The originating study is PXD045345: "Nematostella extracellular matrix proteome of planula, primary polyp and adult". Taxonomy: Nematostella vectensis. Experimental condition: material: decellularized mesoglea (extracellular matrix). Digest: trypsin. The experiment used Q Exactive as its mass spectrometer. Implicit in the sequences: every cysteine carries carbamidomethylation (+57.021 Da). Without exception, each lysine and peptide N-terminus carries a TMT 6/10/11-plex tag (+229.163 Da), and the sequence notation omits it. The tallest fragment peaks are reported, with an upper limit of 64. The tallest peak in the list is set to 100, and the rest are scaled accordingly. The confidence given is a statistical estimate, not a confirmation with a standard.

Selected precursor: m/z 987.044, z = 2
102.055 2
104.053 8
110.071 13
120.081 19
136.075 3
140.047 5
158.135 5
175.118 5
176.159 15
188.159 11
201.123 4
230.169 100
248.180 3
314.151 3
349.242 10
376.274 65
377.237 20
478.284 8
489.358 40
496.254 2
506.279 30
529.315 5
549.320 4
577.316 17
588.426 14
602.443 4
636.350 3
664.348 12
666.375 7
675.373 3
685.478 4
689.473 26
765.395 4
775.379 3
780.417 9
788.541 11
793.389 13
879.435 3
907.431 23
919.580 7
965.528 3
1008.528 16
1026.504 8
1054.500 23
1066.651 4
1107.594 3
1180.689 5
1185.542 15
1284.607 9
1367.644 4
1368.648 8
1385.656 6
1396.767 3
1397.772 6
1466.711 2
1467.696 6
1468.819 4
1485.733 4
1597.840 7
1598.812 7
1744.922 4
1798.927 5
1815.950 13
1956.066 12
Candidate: FEASENFMVTVLK
Estimated probability: 99%
Formula: C85[13C]8H147N17[15N]2O25S
Calculated monoisotopic mass: 1972.0745 Da
Share of listed intensity explained: 74%
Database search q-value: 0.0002
Measured neutral mass: 1972.073 Da
Marked peaks: 376.27 (y1), 489.36 (y2), 588.43 (y3), 689.47 (y4), 788.54 (y5), 919.58 (y6), 1066.65 (y7), 1180.69 (y8), 1396.77 (y10), 377.24 (b1), 506.28 (b2), 577.32 (b3), 664.35 (b4), 793.39 (b5), 907.43 (b6), 1054.50 (b7), 1185.54 (b8), 1284.61 (b9), 1385.66 (b10), 775.38 (b5-18), 1367.64 (b10-18), 1466.71 (b11-18), 1467.70 (b11-17), 349.24 (a1), 478.28 (a2), 549.32 (a3), 636.35 (a4), 765.40 (a5), 879.44 (a6), 1026.50 (a7), 201.12 (int. VT), 102.06 (E immonium), 104.05 (M immonium), 120.08 (F immonium), 230.17 (whole tag)